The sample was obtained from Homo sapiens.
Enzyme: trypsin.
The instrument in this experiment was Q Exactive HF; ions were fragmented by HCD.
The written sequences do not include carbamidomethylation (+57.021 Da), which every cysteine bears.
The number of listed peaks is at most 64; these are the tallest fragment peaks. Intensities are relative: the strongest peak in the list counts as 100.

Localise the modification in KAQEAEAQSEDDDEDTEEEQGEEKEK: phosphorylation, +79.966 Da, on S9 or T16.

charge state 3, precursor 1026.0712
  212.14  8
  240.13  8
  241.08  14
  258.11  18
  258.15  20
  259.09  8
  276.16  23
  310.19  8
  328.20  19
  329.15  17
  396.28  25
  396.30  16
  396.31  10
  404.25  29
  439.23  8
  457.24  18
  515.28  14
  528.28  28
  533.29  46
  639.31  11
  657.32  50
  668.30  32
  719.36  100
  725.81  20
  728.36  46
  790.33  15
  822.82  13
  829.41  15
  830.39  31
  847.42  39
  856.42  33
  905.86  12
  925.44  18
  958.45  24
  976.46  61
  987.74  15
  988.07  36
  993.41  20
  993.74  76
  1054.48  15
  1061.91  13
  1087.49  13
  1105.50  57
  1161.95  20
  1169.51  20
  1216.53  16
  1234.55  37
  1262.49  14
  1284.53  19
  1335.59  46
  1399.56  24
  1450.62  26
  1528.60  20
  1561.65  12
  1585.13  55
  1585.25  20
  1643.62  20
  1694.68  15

The site of modification is S9; the peptide is KAQEAEAQS(ph)EDDDEDTEEEQGEEKEK. With the modification on S9 there is a fit to y_11²⁺ at 668.30, y_11 at 1335.59 and y_12 at 1450.62; with it on T16 there is not.

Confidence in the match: 99%
Peak identities: 241.08 int. EE-H2O; 258.11 int. QE; 258.15 y_2-H2O; 259.09 int. EE; 276.16 y_2; 310.19 b_3-H2O; 328.20 b_3; 329.15 int. AQE; 404.25 y_3; 439.23 b_4-H2O; 457.24 b_4; 515.28 y_4-H2O; 528.28 b_5; 533.29 y_4; 639.31 b_6-H2O; 657.32 b_6; 668.30 y_11²⁺; 719.36 y_6; 725.81 y_12²⁺; 728.36 b_7; 790.33 y_13²⁺; 829.41 y_7-H2O; 830.39 y_7-NH3; 847.42 y_7; 856.42 b_8; 925.44 b_9-H3PO4; 958.45 y_8-H2O; 976.46 y_8; 993.41 p-H3PO4³⁺; 1054.48 b_10-H3PO4; 1061.91 y_18-H3PO4²⁺; 1087.49 y_9-H2O; 1105.50 y_9; 1169.51 b_11-H3PO4; 1216.53 y_10-H2O; 1234.55 y_10; 1284.53 b_12-H3PO4; 1335.59 y_11; 1399.56 b_13-H3PO4; 1450.62 y_12; 1528.60 b_14-H3PO4; 1561.65 y_13-H2O; 1643.62 b_15-H3PO4; 1694.68 y_14